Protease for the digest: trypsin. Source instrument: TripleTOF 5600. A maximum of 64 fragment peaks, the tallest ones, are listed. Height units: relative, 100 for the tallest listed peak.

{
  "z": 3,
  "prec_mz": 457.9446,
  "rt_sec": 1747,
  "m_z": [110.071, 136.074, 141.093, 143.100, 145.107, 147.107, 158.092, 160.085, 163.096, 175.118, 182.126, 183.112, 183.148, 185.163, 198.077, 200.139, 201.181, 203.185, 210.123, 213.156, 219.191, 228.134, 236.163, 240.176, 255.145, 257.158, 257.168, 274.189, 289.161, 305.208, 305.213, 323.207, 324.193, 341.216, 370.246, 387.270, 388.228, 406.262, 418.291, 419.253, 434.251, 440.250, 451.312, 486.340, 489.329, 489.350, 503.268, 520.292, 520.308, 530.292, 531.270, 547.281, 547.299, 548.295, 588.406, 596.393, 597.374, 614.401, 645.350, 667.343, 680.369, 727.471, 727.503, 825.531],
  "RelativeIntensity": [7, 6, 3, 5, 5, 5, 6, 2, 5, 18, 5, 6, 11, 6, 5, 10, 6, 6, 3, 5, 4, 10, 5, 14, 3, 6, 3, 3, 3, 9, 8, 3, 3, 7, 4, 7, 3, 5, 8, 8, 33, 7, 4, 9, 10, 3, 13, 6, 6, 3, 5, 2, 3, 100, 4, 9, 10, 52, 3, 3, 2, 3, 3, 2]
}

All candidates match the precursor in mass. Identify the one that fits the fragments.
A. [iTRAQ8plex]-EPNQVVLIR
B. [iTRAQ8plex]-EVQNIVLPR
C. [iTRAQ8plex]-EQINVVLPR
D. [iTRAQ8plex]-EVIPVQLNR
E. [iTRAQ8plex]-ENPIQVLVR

Best fit: E
In terms of matched b and y ions, the counts are 4 for A, 2 for B, 2 for C, 3 for D and 9 for E.

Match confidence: 99%
Peak labels:
* 175.118 = y(1)+
* 274.189 = y(2)+
* 387.270 = y(3)+
* 486.340 = y(4)+
* 614.401 = y(5)+
* 727.471 = y(6)+
* 434.251 = b(1)+
* 548.295 = b(2)+
* 645.350 = b(3)+
* 158.092 = y(1)-NH3+
* 257.158 = y(2)-NH3+
* 370.246 = y(3)-NH3+
* 597.374 = y(5)-NH3+
* 530.292 = b(2)-H2O+
* 531.270 = b(2)-NH3+
* 406.262 = a(1)+
* 520.308 = a(2)+
* 200.139 = int QV-CO
* 228.134 = int QV
* 341.216 = int IQV
* 305.213 = cleaved tag